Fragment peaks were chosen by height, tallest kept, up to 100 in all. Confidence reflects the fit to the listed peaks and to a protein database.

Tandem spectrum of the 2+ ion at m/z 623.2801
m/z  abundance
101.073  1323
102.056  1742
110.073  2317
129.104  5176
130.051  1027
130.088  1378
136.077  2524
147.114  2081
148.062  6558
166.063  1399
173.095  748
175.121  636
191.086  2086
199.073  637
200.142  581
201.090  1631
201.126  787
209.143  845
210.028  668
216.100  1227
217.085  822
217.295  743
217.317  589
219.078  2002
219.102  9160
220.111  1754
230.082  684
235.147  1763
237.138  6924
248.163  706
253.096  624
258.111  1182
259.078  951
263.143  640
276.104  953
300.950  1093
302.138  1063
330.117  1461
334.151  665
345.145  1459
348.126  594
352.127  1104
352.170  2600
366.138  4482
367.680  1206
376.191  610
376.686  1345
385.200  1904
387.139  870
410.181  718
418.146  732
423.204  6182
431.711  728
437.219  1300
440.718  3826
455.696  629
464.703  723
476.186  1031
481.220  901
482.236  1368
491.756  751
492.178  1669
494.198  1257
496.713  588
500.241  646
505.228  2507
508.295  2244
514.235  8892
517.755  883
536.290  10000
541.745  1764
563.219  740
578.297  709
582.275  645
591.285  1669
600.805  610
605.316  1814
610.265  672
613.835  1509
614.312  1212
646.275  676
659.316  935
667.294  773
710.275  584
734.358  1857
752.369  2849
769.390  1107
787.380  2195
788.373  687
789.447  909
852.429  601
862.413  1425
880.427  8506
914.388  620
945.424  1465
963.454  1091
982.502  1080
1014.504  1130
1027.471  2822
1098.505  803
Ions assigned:
ion	m/z
y1 +E	148.062
y2 +A	219.102
y3 +M(+15.99)	366.138
y4 +Q	494.198
y6 +SE	710.275
b2 +VH	237.138
b3 +D	352.170
b4 +A	423.204
b5 +I	536.290
b7 +SE	752.369
b7++	376.686
b8 +Q	880.427
b8++	440.718
b9 +M(+15.99)	1027.471
b9++	514.235
b10 +A	1098.505
y1-H2O	130.051
y2-H2O	201.090
y3-CH4SO	302.138
y3-H2O	348.126
y4-H2O	476.186
y6-CH4SO	646.275
y9-CH4SO	945.424
b3-H2O	334.151
b6-H2O	605.316
b7-H2O	734.358
b7-H2O++	367.680
b8-H2O	862.413
b8-H2O++	431.711
b9-H2O++	505.228
a2	209.143
a5	508.295
a8	852.429
precursor-CH4SO++	591.285
int. SE-H2O	199.073
int. IS	201.126
int. SE	217.085
int. HD	253.096
int. EQ	258.111
int. QM(+15.99)	276.104
int. SEQ	345.145
int. HDAI	437.219
immonium Q	101.073
immonium E	102.056
immonium H	110.073
Best candidate: VHDAISEQM(+15.99)AE
Match confidence: firm
Could also be: -
Mods: oxidation on M9; Elemental formula: C50H80N14O21S; Theoretical neutral mass: 1244.5343 Da; Intensity explained: 64%; Backbone bonds with an ion: 8 of 10

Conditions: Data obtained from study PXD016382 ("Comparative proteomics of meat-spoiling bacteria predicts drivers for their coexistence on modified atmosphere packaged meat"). Proteolysis: trypsin. Mass spectrometer Q Exactive HF-X, fragmentation HCD.